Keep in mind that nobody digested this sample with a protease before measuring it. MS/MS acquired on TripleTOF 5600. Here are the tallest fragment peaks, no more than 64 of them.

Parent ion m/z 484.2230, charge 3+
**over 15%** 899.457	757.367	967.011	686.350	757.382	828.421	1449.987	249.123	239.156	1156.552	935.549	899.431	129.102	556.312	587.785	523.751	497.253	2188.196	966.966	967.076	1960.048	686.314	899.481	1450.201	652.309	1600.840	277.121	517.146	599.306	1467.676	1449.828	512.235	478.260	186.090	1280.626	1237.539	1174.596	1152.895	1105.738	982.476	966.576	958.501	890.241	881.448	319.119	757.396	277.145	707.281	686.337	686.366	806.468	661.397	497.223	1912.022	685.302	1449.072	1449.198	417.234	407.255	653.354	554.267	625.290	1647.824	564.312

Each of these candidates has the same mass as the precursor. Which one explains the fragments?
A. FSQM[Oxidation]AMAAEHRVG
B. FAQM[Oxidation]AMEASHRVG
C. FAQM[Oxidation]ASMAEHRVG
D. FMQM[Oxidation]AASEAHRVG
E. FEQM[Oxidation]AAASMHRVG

E; FEQM[Oxidation]AAASMHRVG. The b and y ion matches total 1 for A, 1 for B, 1 for C, 1 for D and 9 for E.

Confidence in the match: secure, 99%
Ions assigned: 599.31 = y(5), 686.34 = y(6), 757.38 = y(7), 828.42 = y(8), 899.46 = y(9), 523.75 = y(10)²⁺, 587.79 = y(11)²⁺, 652.31 = y(12)²⁺, 277.12 = b(2), 881.45 = y(9)-H2O, 1156.55 = y(11)-H2O, 249.12 = a(2)